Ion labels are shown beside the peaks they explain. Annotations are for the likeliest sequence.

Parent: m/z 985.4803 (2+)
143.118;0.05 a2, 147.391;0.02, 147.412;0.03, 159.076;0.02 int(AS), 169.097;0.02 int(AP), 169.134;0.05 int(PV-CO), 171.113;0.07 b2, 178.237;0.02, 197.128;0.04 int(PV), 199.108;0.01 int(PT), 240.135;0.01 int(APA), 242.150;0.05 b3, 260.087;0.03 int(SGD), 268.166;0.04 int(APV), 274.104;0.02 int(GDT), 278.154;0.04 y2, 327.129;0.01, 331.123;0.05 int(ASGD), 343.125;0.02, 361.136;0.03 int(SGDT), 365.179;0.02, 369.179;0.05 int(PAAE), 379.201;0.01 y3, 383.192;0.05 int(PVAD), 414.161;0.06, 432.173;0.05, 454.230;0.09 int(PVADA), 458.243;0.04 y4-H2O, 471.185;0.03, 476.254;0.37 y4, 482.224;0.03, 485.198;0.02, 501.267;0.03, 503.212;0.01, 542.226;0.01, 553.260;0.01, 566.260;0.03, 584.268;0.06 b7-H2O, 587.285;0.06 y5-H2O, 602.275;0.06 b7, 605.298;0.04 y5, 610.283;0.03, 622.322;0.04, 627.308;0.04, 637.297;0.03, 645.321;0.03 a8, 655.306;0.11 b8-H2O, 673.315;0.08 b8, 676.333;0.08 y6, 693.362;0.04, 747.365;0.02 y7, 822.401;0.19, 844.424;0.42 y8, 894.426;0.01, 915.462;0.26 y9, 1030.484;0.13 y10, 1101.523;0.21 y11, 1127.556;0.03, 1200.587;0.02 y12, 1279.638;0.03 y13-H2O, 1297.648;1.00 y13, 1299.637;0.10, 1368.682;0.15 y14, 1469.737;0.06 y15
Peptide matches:
  GLASGDTAPVADAPAAEPTMK, 0.99
Modifications: none
Precursor error: -0.1 ppm
Matched intensity: 81%
Backbone bonds with an ion: 16 of 20
Precursor neutral mass: 1968.946 Da
Termini: one end was not made by the enzyme

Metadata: Organisms in this study: Spodoptera frugiperda and Trichoplusia ni. Sample details: strain: High Five; material: cells; extract: tryptic peptides, high pH reversed-phase prefractionated; method: MaxQuant Andromeda peak list, HCD FTMS. Cleaved with trypsin. Charge deconvolution was applied to those fragments whose charge was readable.